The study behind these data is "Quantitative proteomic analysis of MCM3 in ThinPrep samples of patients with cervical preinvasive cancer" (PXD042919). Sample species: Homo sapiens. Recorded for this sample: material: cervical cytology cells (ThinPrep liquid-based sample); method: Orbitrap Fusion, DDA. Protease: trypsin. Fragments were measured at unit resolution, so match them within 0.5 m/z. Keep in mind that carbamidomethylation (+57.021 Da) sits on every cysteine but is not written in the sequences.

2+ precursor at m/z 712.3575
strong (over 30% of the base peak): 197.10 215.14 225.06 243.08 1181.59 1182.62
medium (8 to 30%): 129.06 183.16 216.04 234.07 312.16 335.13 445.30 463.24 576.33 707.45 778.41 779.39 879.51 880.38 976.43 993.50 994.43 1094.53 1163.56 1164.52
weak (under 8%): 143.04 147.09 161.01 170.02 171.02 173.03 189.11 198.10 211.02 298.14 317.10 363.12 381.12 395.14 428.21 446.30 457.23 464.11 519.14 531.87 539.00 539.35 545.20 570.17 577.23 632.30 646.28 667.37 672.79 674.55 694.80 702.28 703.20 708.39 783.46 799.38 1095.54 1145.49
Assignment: E(+14.02)VSTNTAMIQTSK
Match confidence: strong, 90%
Mass error: -1.4 ppm
Cleavages seen: 11 of 12
Taxon: Homo sapiens
Residues whose order the peaks leave open: E1-V2
Peak assignments:
y1: 147.09
y2: 234.07
y3: 335.13
y4: 463.24
y5: 576.33
y6: 707.45
y7: 778.41
y8: 879.51
y9: 993.50
y10: 1094.53
y11: 1181.59
b2: 243.08
b5: 545.20
b6: 646.28
y1-H2O: 129.06
y3-H2O: 317.10
y4-H2O: 445.30
y9-NH3: 976.43
y11-H2O: 1163.56
y11-NH3: 1164.52
b2-H2O: 225.06
b3-H2O: 312.16
a2: 215.14
y4 13C: 464.11
y5 13C: 577.23
y6 13C: 708.39
y7 13C: 779.39
y8 13C: 880.38
y9 13C: 994.43
y10 13C: 1095.54
y11 13C: 1182.62